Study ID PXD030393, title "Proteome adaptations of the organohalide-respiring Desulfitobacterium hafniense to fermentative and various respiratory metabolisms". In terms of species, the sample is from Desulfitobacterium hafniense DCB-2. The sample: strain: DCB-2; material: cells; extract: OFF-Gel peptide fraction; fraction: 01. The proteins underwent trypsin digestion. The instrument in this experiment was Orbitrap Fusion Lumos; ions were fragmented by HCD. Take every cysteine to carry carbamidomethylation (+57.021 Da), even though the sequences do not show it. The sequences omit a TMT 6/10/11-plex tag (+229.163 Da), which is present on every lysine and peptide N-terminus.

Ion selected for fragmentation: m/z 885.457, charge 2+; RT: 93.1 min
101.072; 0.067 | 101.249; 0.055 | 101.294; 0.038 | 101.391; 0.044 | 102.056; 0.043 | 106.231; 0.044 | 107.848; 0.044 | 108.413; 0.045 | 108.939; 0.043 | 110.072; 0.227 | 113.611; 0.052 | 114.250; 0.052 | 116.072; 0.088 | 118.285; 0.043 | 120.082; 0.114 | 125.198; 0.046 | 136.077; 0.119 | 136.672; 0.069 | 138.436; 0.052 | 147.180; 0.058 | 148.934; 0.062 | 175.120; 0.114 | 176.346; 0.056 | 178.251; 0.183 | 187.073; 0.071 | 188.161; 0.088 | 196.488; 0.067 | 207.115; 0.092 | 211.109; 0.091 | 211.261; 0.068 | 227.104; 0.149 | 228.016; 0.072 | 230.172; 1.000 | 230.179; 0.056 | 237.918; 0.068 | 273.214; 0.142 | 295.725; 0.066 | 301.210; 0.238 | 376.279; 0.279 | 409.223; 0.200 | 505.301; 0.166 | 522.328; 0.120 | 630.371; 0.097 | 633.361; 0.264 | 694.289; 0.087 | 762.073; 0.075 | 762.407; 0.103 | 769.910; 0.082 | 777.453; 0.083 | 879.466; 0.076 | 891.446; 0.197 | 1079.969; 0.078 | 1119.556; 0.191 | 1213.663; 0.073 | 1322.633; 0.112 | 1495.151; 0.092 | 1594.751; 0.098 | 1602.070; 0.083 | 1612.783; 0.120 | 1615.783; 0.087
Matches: {"AFGQEEVEIESFR": "confident, 99%"}
Modifications: only the fixed ones | Calculated monoisotopic mass: 1768.8835 Da | Matched intensity: 45% | Backbone bonds with an ion: 9 of 12 | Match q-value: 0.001 | Source protein: ABC transporter related (Dhaf_2849, B8FXF3) | Location: 212-224 | Measured neutral mass: 1768.899 Da | Order taken from the database: V7-E8, I9-E10, S11-F12
Peak identities:
- 230.172: cleaved tag
- 633.361: b4
- 301.210: b1
- 409.223: y3
- 891.446: b6
- 1119.556: b8
- 505.301: b3
- 273.214: a1
- 175.120: y1
- 120.082: Imm-F
- 1322.633: y11
- 762.407: b5
- 879.466: y7
- 101.072: Imm-Q
- 102.056: Imm-E